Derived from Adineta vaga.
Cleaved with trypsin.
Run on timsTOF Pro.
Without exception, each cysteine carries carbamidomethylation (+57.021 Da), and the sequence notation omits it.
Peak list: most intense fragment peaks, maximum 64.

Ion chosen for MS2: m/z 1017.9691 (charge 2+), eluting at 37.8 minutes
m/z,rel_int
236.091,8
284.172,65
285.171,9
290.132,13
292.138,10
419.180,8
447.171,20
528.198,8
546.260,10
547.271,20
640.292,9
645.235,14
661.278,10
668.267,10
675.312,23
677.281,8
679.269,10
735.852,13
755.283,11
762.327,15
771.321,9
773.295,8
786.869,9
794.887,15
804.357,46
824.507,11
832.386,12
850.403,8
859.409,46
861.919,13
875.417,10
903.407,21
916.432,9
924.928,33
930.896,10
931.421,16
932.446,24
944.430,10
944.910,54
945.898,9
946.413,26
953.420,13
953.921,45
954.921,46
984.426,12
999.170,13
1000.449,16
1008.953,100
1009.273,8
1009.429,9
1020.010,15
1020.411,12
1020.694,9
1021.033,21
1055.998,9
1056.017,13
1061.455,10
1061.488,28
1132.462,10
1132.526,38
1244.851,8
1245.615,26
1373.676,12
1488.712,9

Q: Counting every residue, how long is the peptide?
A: Residues: 16.

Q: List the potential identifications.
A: WMETNQLAEKDEFEHK
Match probability: 99%
Alternatives: none in contention

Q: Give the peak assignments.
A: 284.172 y2 | 290.132 a2 | 419.180 a3 | 447.171 b3 | 645.235 b5-NH3 | 735.852 y12-NH3++ | 773.295 b6-NH3 | 794.887 y13++ | 804.357 y6 | 850.403 y14-H2O++ | 859.409 y14++ | 903.407 b7 | 924.928 y15++ | 932.446 y7 | 944.910 b15++ | 1008.953 precursor-H2O++ | 1061.488 y8 | 1132.526 y9 | 1245.615 y10 | 1373.676 y11

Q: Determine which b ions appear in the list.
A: b3, b7 and b15.